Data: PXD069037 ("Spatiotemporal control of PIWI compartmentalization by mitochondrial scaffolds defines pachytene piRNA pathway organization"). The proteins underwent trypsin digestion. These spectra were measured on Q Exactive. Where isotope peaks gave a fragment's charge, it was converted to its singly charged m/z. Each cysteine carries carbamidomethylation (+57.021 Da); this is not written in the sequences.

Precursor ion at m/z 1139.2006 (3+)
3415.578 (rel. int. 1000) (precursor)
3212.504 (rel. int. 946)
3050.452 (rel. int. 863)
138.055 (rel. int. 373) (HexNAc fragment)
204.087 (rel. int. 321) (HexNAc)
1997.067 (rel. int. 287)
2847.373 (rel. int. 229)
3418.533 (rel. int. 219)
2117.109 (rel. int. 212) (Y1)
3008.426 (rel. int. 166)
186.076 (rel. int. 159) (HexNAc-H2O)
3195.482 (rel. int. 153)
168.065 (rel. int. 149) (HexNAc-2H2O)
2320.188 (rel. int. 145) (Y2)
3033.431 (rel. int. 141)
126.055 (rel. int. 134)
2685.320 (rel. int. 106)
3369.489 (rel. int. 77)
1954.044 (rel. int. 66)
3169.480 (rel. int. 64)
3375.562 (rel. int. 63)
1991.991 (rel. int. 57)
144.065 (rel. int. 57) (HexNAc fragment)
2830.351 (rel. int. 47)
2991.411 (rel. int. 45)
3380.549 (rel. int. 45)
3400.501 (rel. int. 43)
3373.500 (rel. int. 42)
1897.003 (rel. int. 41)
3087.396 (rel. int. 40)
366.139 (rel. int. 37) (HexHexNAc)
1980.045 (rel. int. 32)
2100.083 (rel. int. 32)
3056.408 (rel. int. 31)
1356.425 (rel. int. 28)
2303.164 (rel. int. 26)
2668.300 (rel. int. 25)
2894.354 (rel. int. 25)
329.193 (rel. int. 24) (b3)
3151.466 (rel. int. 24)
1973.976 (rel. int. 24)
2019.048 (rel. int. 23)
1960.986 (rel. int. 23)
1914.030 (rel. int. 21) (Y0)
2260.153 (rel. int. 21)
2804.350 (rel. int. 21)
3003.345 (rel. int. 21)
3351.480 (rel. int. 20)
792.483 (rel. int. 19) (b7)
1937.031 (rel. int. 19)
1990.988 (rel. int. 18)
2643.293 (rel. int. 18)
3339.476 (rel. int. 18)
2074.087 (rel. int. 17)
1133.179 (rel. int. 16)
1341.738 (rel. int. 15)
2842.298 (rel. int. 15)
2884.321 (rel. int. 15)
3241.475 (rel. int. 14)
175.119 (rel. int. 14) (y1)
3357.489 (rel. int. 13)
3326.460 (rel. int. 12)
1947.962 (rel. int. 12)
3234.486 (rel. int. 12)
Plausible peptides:
1. TARPPLREQQFN(+1501.56)STIR, probability 90%
Mods: an N-glycan of composition HexNAc5Hex3 on N12; Molecular formula: C140H231N33O65; Error: +0.4 ppm; Explained intensity: 36%; Observed mass: 3414.580 Da; Order not fixed by the main ion series: T1-R3, P4-R7, E8-I15